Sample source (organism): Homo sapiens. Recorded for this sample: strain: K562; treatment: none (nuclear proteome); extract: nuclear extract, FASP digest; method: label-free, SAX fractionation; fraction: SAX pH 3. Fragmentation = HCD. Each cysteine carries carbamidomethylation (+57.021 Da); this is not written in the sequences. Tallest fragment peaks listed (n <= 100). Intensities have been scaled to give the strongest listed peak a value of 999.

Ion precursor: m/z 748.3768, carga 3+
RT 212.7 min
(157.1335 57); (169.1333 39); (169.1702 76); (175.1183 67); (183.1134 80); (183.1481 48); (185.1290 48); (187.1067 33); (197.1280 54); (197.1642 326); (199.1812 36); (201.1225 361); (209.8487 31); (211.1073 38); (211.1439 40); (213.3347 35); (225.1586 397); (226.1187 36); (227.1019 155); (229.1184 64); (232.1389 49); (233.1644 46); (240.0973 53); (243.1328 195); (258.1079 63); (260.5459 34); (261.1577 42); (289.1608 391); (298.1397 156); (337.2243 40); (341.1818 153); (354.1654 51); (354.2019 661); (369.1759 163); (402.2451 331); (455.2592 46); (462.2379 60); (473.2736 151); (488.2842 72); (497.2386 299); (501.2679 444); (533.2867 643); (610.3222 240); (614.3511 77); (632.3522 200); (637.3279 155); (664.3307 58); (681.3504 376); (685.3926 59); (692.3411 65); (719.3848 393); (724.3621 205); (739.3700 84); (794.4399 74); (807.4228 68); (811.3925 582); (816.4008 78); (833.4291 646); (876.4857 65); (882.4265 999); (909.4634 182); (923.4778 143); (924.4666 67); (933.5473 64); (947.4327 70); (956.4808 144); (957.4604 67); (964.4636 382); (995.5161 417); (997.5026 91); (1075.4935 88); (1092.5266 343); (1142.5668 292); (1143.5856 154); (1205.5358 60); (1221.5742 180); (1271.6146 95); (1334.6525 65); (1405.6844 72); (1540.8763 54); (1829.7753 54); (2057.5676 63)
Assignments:
m/z 175.12: y1
m/z 201.12: a2
m/z 211.11: b2-H2O
m/z 229.12: b2
m/z 232.14: y2
m/z 289.16: y3
m/z 298.14: internal PEA
m/z 369.18: internal PEAA
m/z 402.25: y4
m/z 533.29: y5
m/z 610.32: internal PEAAQL
m/z 632.35: y6
m/z 719.38: y7
m/z 816.40: y8-NH3
m/z 833.43: y8
m/z 909.46: b9
m/z 947.43: y9-NH3
m/z 964.46: y9
m/z 1075.49: y10-NH3
m/z 1092.53: y10
m/z 1221.57: y11
m/z 1334.65: y12
m/z 1405.68: y13
Rank 1: EVPEAAQLALEQMNSVMLGGR
Certainty: confident, 99%
Modifications: none
Chemical formula: C94H159N27O32S2
Precursor mass error: -0.0 ppm
Bond coverage: 14 of 20
Neutral mass: 2242.109 Da